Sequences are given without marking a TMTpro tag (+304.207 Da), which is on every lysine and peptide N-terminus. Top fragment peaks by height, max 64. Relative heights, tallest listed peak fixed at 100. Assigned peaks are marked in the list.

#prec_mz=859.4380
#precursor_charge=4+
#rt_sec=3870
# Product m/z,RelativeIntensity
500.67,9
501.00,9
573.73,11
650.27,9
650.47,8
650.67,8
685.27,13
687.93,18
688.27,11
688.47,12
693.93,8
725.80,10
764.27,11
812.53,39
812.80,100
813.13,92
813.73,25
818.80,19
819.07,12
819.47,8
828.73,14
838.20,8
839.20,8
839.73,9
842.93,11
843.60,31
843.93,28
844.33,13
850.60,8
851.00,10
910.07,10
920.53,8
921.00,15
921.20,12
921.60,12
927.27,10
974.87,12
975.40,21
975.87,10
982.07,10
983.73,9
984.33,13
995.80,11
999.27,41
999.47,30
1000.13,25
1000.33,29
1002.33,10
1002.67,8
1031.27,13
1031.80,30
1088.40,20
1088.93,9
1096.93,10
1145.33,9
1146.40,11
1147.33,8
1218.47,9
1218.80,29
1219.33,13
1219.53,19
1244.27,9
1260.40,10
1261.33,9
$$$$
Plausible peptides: no peptide assigned

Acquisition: Material from Homo sapiens was analysed. Recorded for this sample: material: pluripotent stem cell chromatin; extract: anti-PCGF3+5 chromatin immunoprecipitation (RIME). Protease: trypsin. These are CID spectra acquired on Orbitrap Fusion Lumos. Fragment m/z values are accurate only to about 0.5.